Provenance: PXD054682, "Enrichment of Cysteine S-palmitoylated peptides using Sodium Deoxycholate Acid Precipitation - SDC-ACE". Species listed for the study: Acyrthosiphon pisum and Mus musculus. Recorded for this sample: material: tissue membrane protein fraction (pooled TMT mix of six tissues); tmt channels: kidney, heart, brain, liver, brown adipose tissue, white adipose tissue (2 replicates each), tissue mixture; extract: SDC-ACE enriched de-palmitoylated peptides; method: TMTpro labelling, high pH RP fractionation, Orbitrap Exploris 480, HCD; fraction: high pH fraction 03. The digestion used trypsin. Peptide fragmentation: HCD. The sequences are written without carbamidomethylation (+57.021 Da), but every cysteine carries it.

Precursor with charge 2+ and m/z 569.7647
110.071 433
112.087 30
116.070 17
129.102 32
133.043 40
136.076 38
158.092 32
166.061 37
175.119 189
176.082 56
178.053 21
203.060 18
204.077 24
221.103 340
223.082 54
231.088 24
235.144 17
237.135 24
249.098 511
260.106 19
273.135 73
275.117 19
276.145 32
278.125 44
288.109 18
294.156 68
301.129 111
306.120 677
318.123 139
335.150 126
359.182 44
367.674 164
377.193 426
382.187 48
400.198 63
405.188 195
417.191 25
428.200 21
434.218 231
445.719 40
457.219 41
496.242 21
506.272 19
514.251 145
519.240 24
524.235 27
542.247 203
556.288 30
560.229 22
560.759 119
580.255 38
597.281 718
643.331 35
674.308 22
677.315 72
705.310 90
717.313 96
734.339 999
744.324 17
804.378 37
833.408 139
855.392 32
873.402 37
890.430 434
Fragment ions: 110.071 is imm(H) | 112.087 is imm(R-17) | 133.043 is imm(C(cam)) | 136.076 is imm(Y) | 158.092 is y1-17 | 175.119 is y1 | 221.103 is a2 | 231.088 is b2-18 | 237.135 is int. VH | 249.098 is b2 | 260.106 is int. VC | 273.135 is int. HY-28 | 278.125 is a3 | 288.109 is b3-18 | 294.156 is int. HGV | 301.129 is int. HY | 306.120 is b3 | 318.123 is y2-17 | 335.150 is y2 | 367.674 is y5^2+ | 377.193 is a4 | 400.198 is int. VHY | 405.188 is b4 | 417.191 is y3-17 | 434.218 is y3 | 445.719 is y7^2+ | 457.219 is int. GVHY | 514.251 is y8^2+ | 524.235 is b5-18 | 542.247 is b5 | 560.229 is int. HYVC | 560.759 is precursor-18^2+ | 580.255 is y4-17 | 597.281 is y4 | 677.315 is a6 | 705.310 is b6 | 717.313 is y5-17 | 734.339 is y5 | 804.378 is b7 | 833.408 is y6 | 873.402 is y7-17 | 890.430 is y7
Top hit: [Gln->pyro-Glu]-QHGVHYVCR
Assignment confidence: confident
Alternative assignments: none
Mods: cyclisation to pyroglutamate on the N-terminus
Calculated monoisotopic mass: 1137.5138 Da
Error: +0.9 ppm
Share of listed intensity explained: 92%
Backbone bonds with an ion: 8 of 8
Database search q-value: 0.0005
Protein match: Tapasin (Tapbp, Q9R233)
Position in protein: 378-386
Organism: Mus musculus
Precursor neutral mass: 1137.515 Da
Residues whose order the peaks leave open: none